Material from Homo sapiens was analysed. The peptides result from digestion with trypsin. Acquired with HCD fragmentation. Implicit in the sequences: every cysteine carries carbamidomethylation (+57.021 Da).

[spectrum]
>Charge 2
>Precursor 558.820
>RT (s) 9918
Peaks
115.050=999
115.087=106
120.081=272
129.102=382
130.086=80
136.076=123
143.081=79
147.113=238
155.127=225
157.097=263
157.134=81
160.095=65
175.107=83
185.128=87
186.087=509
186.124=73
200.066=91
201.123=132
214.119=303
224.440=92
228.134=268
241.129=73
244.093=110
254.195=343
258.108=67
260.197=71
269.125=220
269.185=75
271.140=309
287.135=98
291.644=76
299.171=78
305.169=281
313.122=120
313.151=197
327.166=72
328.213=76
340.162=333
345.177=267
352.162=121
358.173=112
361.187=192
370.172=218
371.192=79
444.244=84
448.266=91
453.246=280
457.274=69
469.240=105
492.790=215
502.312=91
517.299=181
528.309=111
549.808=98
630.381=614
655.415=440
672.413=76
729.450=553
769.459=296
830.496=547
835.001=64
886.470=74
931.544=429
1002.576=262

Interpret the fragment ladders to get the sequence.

The precursor m/z of 558.820 at charge 2+ translates to a neutral mass of 1115.625 Da.

Here is the y series, read from the C-terminus and starting from water plus a proton (19.018):
y1 147.113: +128.095 = K
y2 260.197: +113.084 = L/I
y4 517.299: +257.102 = tentatively A + W, or C(+57.02) + P, or E + Q, order unknown
y5 630.381: +113.082 = L/I
y6 729.450: +99.069 = V
y7 830.496: +101.046 = T
y8 931.544: +101.048 = T
y9 1002.576: +71.032 = A
How far from the last y ion to MH+? 114.06 = perhaps N, or G + G

b series (read from the N-terminus; start 1.007, a proton):
b? 115.050: +114.043 = perhaps N, or G + G
b? 186.087: +71.037 = A
b? 287.135: +101.048 = T

Partial sequence: {114.043}ATTVL{257.102}LK. L = Leu or Ile.

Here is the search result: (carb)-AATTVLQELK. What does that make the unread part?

The gap of 114.043 is (carb)-A, calculated 114.043.
The gap of 257.102 is QE, calculated 257.101.
The whole peptide comes to 1115.619 Da, against 1115.625 measured.

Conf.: 90%
Annotated peaks: 115.050 (b1), 630.381 (y5), 729.450 (y6), 830.496 (y7), 186.087 (b2), 931.544 (y8), 129.102 (y1-H2O), 1002.576 (y9), 147.113 (y1), 269.125 (b3-H2O), 370.172 (b4-H2O), 492.790 (y9-H2O 2+), 517.299 (y4), 201.123 (int TV), 469.240 (b5-H2O), 287.135 (b3), 549.808 (prec-H2O 2+), 130.086 (y1-NH3), 371.192 (int LQE), 260.197 (y2), 457.274 (y8-H2O 2+), 258.108 (int QE)